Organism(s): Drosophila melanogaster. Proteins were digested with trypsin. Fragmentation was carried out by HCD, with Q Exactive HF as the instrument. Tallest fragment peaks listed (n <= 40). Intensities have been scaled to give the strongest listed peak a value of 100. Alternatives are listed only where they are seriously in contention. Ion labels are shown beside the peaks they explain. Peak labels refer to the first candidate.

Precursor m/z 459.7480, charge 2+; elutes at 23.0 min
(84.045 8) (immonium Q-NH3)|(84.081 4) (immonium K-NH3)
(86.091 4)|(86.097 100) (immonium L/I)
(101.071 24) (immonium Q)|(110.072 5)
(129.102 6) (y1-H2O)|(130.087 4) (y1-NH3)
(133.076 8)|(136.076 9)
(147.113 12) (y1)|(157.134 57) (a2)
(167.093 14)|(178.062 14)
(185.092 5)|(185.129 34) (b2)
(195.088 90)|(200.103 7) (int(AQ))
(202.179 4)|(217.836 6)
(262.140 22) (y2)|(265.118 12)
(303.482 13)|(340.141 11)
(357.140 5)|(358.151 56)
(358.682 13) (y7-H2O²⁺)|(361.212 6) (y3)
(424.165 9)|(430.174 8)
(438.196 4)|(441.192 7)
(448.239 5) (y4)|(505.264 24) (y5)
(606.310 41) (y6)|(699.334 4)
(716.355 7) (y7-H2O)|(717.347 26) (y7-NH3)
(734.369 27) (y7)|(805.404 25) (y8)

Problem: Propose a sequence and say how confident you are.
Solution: LAQTGSVDK, confident

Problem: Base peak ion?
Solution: m/z 86.097 is due to immonium L/I, that is, the immonium ion of leucine or isoleucine.

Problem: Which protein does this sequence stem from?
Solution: Proliferating cell nuclear antigen (PCNA, P17917), residues 182 to 190.